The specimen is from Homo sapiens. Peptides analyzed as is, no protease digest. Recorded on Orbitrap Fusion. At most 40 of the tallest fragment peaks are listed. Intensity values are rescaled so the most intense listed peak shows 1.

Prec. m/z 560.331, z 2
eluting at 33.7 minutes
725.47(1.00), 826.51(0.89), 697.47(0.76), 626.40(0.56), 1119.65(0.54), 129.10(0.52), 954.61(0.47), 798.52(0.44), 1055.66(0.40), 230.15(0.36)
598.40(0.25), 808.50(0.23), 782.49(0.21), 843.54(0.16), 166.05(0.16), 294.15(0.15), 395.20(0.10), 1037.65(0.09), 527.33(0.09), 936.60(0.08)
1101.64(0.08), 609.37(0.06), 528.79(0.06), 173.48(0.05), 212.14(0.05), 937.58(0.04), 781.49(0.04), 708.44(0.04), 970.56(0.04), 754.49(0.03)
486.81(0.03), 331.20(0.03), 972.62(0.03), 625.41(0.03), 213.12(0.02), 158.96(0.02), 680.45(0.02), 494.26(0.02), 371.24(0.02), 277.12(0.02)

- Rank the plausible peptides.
  1. RILSGVVTKM[Oxidation] 99%

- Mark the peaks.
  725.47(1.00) [b7+], 826.51(0.89) [b8+], 697.47(0.76) [a7+], 626.40(0.56) [b6+], 1119.65(0.54) [prec+], 129.10(0.52) [unassigned], 954.61(0.47) [b9+], 798.52(0.44) [a8+], 1055.66(0.40) [unassigned], 230.15(0.36) [y2-CH4SO+]
598.40(0.25) [a6+], 808.50(0.23) [b8-H2O+], 782.49(0.21) [unassigned], 843.54(0.16) [unassigned], 166.05(0.16) [y1+], 294.15(0.15) [y2+], 395.20(0.10) [y3+], 1037.65(0.09) [unassigned], 527.33(0.09) [b5+], 936.60(0.08) [b9-H2O+]
1101.64(0.08) [unassigned], 609.37(0.06) [b6-NH3+], 528.79(0.06) [unassigned], 173.48(0.05) [unassigned], 212.14(0.05) [unassigned], 937.58(0.04) [b9-NH3+], 781.49(0.04) [unassigned], 708.44(0.04) [b7-NH3+], 970.56(0.04) [unassigned], 754.49(0.03) [unassigned]
486.81(0.03) [unassigned], 331.20(0.03) [y3-CH4SO+], 972.62(0.03) [unassigned], 625.41(0.03) [unassigned], 213.12(0.02) [unassigned], 158.96(0.02) [unassigned], 680.45(0.02) [unassigned], 494.26(0.02) [y4+], 371.24(0.02) [unassigned], 277.12(0.02) [y2-NH3+]

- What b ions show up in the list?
  b5, b6, b7, b8 and b9.

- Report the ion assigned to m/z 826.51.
  The peak at m/z 826.51 belongs to b8+, i.e. the first 8 residues (RILSGVVT), charge 1+.

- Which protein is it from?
  Small ribosomal subunit protein uS17 (RPS11, P62280), residues 71 to 80.